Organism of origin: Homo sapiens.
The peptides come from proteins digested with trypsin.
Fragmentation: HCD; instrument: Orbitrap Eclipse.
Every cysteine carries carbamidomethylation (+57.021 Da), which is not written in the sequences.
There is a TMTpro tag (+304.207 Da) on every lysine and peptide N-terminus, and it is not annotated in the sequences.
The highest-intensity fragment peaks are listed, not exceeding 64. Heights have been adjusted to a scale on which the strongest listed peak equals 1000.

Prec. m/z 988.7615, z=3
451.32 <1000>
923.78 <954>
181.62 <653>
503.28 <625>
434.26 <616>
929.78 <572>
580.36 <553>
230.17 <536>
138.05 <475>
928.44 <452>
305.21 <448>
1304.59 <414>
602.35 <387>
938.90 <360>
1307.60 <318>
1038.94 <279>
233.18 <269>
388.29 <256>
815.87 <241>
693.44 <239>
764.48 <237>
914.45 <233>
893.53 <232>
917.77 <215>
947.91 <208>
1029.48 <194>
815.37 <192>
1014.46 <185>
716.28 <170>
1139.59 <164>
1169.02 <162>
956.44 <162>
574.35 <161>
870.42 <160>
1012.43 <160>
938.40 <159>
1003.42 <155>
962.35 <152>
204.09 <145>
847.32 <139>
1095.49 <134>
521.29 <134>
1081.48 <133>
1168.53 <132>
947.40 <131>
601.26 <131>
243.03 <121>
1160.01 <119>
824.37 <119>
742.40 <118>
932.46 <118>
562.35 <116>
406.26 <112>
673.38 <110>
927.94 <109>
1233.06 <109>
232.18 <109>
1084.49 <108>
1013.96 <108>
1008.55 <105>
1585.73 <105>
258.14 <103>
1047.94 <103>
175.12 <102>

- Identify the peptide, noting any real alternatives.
  ES(+79.97)VAS(+79.97)GDDRAEEDMDEAIEK
How sure: 0.99

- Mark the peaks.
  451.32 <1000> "y1"
923.78 <954> "?"
181.62 <653> "?"
503.28 <625> "b2-98"
434.26 <616> "b1"
929.78 <572> "?"
580.36 <553> "y2"
230.17 <536> "?"
138.05 <475> "?"
928.44 <452> "?"
305.21 <448> "cleaved tag"
1304.59 <414> "?"
602.35 <387> "b3-98"
938.90 <360> "?"
1307.60 <318> "?"
1038.94 <279> "?"
233.18 <269> "?"
388.29 <256> "?"
815.87 <241> "?"
693.44 <239> "y3"
764.48 <237> "y4"
914.45 <233> "?"
893.53 <232> "y5"
917.77 <215> "?"
947.91 <208> "?"
1029.48 <194> "?"
815.37 <192> "?"
1014.46 <185> "y15^2 M+1"
716.28 <170> "?"
1139.59 <164> "y7"
1169.02 <162> "?"
956.44 <162> "?"
574.35 <161> "?"
870.42 <160> "y12^2"
1012.43 <160> "b7-98"
938.40 <159> "?"
1003.42 <155> "?"
962.35 <152> "?"
204.09 <145> "?"
847.32 <139> "b12-17^2"
1095.49 <134> "?"
521.29 <134> "?"
1081.48 <133> "?"
1168.53 <132> "?"
947.40 <131> "?"
601.26 <131> "b2"
243.03 <121> "?"
1160.01 <119> "?"
824.37 <119> "?"
742.40 <118> "?"
932.46 <118> "?"
562.35 <116> "y2-18"
406.26 <112> "a1"
673.38 <110> "b4-98"
927.94 <109> "y13^2"
1233.06 <109> "?"
232.18 <109> "?"
1084.49 <108> "?"
1013.96 <108> "y15^2"
1008.55 <105> "y6"
1585.73 <105> "?"
258.14 <103> "?"
1047.94 <103> "?"
175.12 <102> "?"

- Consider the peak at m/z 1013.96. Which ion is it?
  At m/z 1013.96: y15^2, corresponding to the last 15 residues (GDDRAEEDMDEAIEK), charge 2+.

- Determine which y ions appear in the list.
  y1, y2, y3, y4, y5, y6, y7, y12, y13 and y15.

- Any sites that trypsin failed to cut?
  1 found, after R9.

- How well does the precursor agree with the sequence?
  The computed m/z is 988.7620; the error is therefore -0.5 ppm.